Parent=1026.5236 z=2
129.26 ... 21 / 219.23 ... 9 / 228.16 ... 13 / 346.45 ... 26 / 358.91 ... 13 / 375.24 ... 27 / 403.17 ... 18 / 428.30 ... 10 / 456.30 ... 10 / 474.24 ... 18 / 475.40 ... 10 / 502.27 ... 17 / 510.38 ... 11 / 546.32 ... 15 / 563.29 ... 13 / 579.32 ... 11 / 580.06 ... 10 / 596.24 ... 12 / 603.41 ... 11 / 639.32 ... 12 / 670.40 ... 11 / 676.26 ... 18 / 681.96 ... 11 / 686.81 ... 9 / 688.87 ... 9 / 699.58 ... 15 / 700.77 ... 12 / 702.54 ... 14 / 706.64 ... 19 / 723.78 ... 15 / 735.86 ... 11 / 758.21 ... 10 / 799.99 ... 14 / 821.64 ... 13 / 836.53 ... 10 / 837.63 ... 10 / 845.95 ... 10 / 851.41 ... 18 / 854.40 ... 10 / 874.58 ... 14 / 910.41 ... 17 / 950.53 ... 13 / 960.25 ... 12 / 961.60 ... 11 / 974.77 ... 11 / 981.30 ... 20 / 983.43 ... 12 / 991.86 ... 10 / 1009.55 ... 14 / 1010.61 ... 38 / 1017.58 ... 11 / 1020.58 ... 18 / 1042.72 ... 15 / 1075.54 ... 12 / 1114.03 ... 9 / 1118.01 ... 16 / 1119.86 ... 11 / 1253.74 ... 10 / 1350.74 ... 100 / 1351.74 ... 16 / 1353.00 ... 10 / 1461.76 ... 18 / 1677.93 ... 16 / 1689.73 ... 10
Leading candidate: VKFVVEPNEPGAGFAFESK 99%
Modifications: none
Molecular formula: C96H142N22O28
Calculated mass: 2051.0364 Da
Bonds covered: 6 of 18
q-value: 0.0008
Neutral mass: 2051.033 Da
Explained peaks:
y13 1350.74
y10 1010.61
b3 375.24
y1-H2O 129.26
y14-H2O 1461.76
y16 1677.93
y13 iso1 1351.74
b9 1042.72
b6 702.54
b2 228.16
y5-H2O 563.29
y4 510.38
precursor-H2O++ 1017.58
y12 1253.74
b4-H2O 456.30

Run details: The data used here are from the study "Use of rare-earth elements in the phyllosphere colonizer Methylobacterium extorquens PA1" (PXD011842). Sampled organism(s): Methylorubrum extorquens PA1. Experimental condition: strain: PA1; material: bacterial cells. Proteins were cut into peptides with trypsin. For these measurements the instrument was Orbitrap Fusion and fragmentation was done by HCD. Fragments were measured at unit resolution, so match them within 0.5 m/z.